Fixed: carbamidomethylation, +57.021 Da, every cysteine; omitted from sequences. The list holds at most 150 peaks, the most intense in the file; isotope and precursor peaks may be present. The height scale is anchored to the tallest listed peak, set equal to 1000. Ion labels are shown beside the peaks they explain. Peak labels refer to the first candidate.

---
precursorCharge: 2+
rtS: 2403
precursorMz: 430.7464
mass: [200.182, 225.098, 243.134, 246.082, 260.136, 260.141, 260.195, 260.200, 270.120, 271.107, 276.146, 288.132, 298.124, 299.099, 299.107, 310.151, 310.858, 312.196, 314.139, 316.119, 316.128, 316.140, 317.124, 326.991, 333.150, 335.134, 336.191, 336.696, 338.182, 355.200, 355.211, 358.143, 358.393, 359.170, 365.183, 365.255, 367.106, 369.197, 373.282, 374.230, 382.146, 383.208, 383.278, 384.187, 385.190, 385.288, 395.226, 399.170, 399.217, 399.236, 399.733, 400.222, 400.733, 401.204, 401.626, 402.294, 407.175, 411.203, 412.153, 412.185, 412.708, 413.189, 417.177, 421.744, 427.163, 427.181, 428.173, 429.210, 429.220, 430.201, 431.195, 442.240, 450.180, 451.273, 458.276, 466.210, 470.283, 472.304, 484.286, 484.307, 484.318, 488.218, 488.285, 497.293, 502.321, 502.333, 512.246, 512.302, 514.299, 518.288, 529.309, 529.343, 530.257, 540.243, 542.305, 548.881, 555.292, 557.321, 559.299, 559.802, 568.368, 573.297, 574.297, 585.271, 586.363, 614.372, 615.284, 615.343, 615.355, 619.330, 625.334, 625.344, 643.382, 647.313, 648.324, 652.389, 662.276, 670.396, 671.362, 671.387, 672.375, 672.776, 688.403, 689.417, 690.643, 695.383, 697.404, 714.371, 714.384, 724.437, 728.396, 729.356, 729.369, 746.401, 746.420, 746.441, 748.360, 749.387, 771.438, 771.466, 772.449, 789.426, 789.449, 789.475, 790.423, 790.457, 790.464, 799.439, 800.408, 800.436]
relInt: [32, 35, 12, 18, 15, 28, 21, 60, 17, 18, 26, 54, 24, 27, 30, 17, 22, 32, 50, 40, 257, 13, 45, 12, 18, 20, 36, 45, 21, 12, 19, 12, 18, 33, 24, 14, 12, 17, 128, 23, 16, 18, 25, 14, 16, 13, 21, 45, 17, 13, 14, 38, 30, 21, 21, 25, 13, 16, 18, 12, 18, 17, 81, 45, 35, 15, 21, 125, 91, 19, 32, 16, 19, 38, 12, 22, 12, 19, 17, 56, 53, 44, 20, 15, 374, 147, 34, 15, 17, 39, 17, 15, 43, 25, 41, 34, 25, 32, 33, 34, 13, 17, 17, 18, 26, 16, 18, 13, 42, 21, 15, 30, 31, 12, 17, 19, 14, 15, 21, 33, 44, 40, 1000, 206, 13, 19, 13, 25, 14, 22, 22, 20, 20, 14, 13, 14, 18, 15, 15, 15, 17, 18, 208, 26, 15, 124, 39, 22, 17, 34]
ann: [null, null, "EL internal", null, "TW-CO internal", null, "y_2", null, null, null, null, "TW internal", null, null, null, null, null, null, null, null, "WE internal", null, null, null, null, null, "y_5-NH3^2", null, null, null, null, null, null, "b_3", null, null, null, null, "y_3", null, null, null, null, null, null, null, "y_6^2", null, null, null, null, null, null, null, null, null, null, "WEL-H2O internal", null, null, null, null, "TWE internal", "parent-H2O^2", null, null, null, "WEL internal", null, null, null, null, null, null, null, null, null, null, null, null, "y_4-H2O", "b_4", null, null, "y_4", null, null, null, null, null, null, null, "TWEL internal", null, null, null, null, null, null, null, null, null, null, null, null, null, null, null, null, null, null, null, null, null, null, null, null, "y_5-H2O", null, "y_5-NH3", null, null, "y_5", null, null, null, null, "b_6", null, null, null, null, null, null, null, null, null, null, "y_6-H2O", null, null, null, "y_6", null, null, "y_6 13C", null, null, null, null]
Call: ATWELLK, 99%
Formula: C41H65N9O11 | Explained intensity: 46% | Backbone bonds with an ion: 6 of 6 | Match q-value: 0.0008 | Precursor neutral mass: 859.478 Da | Stretches of unproven order: none

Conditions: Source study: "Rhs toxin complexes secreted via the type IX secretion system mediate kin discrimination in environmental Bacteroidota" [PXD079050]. The sample was obtained from Chryseobacterium nematophagum. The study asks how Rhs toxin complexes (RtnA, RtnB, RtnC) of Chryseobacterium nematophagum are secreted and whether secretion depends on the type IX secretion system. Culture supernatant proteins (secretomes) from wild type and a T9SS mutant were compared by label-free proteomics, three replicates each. The sample: material: culture supernatant (secreted proteins); genotype: wild type; time: overnight culture; extract: TCA precipitation. The enzyme used for digestion was trypsin. Measured on timsTOF HT.